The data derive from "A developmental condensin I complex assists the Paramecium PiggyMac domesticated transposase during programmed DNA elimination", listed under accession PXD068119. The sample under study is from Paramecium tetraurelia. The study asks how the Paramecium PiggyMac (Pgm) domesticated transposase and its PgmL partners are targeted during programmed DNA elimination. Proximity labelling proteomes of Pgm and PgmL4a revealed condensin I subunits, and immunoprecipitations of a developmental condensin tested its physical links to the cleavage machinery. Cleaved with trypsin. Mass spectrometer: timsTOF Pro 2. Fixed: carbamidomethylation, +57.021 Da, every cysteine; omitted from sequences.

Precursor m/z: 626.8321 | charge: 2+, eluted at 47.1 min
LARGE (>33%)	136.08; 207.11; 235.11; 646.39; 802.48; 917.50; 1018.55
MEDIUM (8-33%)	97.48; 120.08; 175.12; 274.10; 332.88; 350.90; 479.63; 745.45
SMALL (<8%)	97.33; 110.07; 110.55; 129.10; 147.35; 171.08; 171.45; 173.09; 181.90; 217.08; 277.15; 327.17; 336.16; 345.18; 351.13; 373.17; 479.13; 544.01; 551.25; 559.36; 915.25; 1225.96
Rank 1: YATDGVSSAILR
P(correct): 99%
Modified residues: none
Monoisotopic mass: 1251.6459 Da
Precursor mass error: +3.0 ppm
Intensity explained: 77%
Bond coverage: 7 of 11
Assignments:
ion	m/z
immonium Y	136.08
AT internal	173.09
y1	175.12
a2	207.11
TD internal	217.08
b2	235.11
TDG internal	274.10
b3	336.16
VSSA internal	345.18
TDGV internal	373.17
y5	559.36
y6	646.39
y7	745.45
y8	802.48
y9	917.50
y10	1018.55